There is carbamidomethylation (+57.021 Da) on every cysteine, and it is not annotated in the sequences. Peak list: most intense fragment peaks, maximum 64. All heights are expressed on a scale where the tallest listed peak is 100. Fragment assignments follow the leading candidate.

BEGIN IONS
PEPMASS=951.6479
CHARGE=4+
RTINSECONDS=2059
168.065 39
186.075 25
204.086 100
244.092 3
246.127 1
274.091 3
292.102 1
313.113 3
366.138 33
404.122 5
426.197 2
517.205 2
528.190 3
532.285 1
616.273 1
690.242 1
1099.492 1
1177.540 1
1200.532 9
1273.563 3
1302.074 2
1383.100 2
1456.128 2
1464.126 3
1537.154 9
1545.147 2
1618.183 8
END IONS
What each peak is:
168.065	ox HexNAc-2H2O
186.075	ox HexNAc-H2O
204.086	ox HexNAc
244.092	b2
366.138	ox HexHexNAc
404.122	b3
517.205	b4
528.190	ox Hex2HexNAc
532.285	y4
616.273	b5
1200.532	Y1++
1273.563	Y1+Fuc++
1302.074	Y2++
1383.100	Y3++
1464.126	Y4++
1545.147	Y5++
Matches:
  DQCIVDDITYNVNDTFHK with an N-glycan of about 1607 Da, composition not settled (0.90)

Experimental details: Proteolytic enzyme: trypsin. Ion dissociation was performed by HCD.